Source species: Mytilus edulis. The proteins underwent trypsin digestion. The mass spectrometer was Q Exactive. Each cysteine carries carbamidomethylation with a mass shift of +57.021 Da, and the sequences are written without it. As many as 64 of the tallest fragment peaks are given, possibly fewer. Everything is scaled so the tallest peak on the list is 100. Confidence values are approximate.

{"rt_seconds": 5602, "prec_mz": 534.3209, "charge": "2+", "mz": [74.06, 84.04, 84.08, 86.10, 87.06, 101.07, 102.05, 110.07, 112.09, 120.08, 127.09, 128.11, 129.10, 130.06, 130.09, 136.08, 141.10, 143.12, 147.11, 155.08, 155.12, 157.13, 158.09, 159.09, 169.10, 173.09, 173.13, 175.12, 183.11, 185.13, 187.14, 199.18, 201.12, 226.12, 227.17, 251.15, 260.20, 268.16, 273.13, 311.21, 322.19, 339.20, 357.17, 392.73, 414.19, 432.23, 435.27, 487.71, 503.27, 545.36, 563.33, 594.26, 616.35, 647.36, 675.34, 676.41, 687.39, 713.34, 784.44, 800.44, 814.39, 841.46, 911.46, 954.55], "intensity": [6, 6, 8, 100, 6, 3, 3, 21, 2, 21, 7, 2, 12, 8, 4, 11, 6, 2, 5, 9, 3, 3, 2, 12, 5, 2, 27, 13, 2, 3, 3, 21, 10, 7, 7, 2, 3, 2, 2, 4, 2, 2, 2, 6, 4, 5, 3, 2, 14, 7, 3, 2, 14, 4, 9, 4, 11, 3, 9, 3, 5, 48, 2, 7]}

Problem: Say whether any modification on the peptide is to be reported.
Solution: Modifications to report: none.

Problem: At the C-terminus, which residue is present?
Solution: It is arginine (R).

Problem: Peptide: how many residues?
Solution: The peptide has 10 residues.

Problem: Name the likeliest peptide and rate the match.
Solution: ILGPALAWAR, probability 99%

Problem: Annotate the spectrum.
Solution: 86.10 [imm(L/I)] | 112.09 [imm(R-NH3)] | 127.09 [int. GP-CO] | 141.10 [int. PA-CO] | 155.08 [int. GP] | 157.13 [int. AL-CO] | 158.09 [y1-NH3] | 159.09 [imm(W)] | 169.10 [int. PA] | 175.12 [y1] | 185.13 [int. AL] | 199.18 [a2] | 226.12 [int. GPA] | 227.17 [b2] | 268.16 [int. LGP] | 339.20 [int. LGPA] | 392.73 [y7++] | 432.23 [y3] | 503.27 [y4] | 616.35 [y5] | 687.39 [y6] | 784.44 [y7] | 841.46 [y8] | 954.55 [y9]

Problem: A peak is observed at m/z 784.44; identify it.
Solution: m/z 784.44 is y7: the last 7 residues (PALAWAR), charge 1+.

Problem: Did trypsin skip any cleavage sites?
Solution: No missed cleavages.

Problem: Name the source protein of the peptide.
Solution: NOX2 (MEDL_15951, A0A8S3R2D1), residues 44 to 53 (shared; other genes: 1).

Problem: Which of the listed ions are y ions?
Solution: y1, y3, y4, y5, y6, y7, y8 and y9.